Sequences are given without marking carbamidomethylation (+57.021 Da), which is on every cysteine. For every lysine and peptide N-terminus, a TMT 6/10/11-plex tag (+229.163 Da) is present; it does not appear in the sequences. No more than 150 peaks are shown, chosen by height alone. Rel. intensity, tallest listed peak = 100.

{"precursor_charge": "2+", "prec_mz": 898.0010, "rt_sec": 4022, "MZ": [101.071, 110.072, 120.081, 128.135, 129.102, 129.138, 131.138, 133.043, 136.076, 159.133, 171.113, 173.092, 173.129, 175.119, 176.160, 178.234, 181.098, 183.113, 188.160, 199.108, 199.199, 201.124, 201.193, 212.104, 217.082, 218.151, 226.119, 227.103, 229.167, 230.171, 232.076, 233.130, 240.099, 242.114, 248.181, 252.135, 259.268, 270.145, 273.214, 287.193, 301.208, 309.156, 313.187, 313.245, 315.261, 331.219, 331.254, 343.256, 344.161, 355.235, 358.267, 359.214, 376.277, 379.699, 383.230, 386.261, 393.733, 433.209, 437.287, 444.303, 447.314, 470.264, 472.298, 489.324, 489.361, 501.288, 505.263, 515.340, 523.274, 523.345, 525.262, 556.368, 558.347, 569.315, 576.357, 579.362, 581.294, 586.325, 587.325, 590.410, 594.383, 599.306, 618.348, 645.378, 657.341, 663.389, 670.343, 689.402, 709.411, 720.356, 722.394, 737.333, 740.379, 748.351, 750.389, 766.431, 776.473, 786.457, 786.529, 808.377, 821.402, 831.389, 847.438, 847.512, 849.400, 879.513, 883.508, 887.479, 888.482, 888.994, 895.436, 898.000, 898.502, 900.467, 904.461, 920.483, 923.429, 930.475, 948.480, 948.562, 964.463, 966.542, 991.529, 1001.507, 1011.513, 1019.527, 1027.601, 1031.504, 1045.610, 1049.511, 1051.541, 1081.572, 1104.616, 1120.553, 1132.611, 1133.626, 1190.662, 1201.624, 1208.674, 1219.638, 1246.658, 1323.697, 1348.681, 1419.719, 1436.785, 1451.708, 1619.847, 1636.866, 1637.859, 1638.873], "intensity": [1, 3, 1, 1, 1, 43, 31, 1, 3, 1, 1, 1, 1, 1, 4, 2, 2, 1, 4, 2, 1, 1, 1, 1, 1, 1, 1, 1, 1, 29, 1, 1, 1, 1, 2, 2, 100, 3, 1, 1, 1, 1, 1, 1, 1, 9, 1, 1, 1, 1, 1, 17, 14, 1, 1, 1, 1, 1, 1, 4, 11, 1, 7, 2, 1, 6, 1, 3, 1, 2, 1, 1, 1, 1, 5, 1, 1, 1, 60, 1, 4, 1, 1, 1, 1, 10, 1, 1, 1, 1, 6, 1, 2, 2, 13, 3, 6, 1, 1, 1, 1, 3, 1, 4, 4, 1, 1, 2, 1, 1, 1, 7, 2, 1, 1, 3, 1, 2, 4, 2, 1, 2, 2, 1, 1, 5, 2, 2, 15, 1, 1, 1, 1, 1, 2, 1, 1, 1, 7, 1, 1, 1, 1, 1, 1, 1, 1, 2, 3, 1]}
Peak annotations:
m/z 376.277: y1
m/z 447.314: y2
m/z 576.357: y3
m/z 663.389: y4
m/z 776.473: y5
m/z 847.512: y6
m/z 948.562: y7
m/z 1045.610: y8
m/z 1208.674: y9
m/z 1323.697: y10
m/z 1436.785: y11
m/z 359.214: b1
m/z 472.298: b2
m/z 587.325: b3
m/z 750.389: b4
m/z 847.438: b5
m/z 1019.527: b7
m/z 1132.611: b8
m/z 1219.638: b9
m/z 1348.681: b10
m/z 1419.719: b11
m/z 358.267: y1-H2O
m/z 558.347: y3-H2O
m/z 645.378: y4-H2O
m/z 1027.601: y8-H2O
m/z 1190.662: y9-H2O
m/z 569.315: b3-H2O
m/z 930.475: b6-H2O
m/z 1201.624: b9-H2O
m/z 331.219: a1
m/z 444.303: a2
m/z 722.394: a4
m/z 991.529: a7
m/z 1104.616: a8
m/z 898.000: p^2
m/z 171.113: PT-CO internal
m/z 173.092: TA internal
m/z 173.129: LS-CO internal
m/z 181.098: PT-H2O internal
m/z 183.113: LS-H2O internal
m/z 199.108: PT internal
m/z 201.124: LS internal
m/z 217.082: SE internal
m/z 252.135: PTA-H2O internal
m/z 270.145: PTA internal
m/z 383.230: PTAL internal
m/z 433.209: YPTA internal
m/z 470.264: PTALS internal
m/z 599.306: PTALSE internal
m/z 136.076: immonium Y
m/z 230.171: cleaved tag
m/z 128.135: tag reporter
m/z 129.138: tag reporter
m/z 131.138: tag reporter
m/z 898.502: p^2 M+1
Ranked matches:
1. ELDYPTALSEAK | 99%
Chemical formula: C75[13C]8H133N15[15N]2O26; Calculated monoisotopic mass: 1793.9817 Da; Precursor error: +3.2 ppm; Bond coverage: 11 of 11; Protein match: Uncharacterized protein YwsA (ywsA, P96728); Organism: Bacillus subtilis

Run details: Sample: Bacillus subtilis PY79. Experimental condition: strain: PY79; material: mature spores; extract: high pH reversed-phase peptide fraction; fraction: 3. Protease for the digest: trypsin. MS instrument: Orbitrap Fusion.